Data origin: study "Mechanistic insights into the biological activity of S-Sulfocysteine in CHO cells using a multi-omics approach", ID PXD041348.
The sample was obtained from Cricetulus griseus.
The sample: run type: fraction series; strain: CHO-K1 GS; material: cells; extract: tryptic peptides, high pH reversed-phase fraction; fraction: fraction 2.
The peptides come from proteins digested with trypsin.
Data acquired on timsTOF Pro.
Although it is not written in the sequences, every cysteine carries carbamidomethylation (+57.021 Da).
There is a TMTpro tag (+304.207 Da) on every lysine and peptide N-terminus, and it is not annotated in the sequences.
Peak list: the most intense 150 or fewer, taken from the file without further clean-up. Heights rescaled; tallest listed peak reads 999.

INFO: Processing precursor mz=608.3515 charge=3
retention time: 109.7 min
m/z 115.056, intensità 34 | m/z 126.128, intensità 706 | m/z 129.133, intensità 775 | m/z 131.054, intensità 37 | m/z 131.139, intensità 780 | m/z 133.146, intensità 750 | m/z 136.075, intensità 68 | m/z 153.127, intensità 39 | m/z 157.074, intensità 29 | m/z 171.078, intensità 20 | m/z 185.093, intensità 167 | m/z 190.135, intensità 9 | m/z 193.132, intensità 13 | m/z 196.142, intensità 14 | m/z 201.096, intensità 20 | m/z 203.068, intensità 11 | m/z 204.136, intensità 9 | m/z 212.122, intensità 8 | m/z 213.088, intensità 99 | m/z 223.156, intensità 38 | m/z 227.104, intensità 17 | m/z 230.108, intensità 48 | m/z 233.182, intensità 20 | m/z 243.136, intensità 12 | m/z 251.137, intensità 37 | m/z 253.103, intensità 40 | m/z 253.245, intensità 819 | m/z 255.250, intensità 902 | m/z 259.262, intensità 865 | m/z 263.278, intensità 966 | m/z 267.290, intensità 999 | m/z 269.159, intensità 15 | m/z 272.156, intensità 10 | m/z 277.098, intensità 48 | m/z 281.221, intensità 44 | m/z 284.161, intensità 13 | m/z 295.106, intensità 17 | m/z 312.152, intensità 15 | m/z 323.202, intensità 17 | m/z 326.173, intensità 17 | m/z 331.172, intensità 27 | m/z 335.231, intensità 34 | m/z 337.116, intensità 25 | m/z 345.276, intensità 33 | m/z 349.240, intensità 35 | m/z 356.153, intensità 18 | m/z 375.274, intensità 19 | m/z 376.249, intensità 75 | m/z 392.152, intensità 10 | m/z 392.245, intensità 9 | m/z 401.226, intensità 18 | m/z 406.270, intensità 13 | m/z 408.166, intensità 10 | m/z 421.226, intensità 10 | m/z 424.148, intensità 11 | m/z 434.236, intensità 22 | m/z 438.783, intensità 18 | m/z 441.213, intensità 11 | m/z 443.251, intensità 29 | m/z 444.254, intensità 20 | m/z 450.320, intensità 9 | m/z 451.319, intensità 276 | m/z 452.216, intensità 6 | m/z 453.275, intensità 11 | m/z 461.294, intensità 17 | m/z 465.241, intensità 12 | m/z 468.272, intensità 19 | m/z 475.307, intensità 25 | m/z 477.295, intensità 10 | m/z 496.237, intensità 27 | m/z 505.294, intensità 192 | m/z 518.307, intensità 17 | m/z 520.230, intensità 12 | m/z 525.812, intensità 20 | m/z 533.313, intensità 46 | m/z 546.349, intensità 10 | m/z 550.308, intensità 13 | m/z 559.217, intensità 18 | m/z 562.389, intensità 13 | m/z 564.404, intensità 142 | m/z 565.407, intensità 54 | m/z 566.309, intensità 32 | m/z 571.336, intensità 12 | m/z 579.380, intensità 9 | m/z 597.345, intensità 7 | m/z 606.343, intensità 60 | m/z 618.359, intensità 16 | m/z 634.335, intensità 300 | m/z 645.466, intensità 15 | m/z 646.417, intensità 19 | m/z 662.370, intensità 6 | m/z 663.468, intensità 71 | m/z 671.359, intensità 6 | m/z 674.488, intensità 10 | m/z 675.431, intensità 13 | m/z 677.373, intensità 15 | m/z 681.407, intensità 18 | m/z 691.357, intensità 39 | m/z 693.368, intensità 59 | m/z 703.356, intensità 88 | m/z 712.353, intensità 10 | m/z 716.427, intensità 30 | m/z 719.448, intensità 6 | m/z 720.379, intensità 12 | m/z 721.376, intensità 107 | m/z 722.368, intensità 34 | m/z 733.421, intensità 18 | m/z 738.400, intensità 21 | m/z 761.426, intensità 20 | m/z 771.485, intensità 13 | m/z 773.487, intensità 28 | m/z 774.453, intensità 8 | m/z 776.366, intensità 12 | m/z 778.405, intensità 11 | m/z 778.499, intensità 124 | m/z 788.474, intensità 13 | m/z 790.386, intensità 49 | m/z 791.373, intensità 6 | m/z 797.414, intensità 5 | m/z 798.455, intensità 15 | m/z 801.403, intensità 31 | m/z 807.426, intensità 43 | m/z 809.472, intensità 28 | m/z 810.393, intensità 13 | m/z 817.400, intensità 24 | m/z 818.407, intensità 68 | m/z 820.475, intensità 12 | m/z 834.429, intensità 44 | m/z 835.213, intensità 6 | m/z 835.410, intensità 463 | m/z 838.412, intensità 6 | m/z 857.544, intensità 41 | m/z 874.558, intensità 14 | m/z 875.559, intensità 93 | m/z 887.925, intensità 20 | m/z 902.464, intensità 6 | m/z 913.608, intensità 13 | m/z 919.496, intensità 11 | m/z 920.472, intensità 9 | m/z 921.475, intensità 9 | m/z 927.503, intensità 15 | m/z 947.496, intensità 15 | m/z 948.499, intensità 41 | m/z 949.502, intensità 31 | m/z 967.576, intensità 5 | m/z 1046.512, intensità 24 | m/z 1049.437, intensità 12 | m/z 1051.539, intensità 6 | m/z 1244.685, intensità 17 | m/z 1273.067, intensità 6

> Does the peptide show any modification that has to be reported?
None.

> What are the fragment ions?
451.319 [y1]; 564.404 [y2]; 663.468 [y3]; 778.499 [y4]; 875.559 [y5]; 376.249 [b1]; 505.294 [b2]; 634.335 [b3]; 721.376 [b4]; 835.410 [b5]; 948.499 [b6]; 645.466 [y3-H2O]; 857.544 [y5-H2O]; 703.356 [b4-H2O]; 817.400 [b5-H2O]; 477.295 [a2]; 606.343 [a3]; 326.173 [LPD internal]; 126.128 [reporter ion]; 129.133 [reporter ion]; 131.139 [reporter ion]; 133.146 [reporter ion]; 565.407 [y2 isotope]; 949.502 [b6 isotope]

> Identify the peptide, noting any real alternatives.
AEESNLPDVLK
Probability: 99%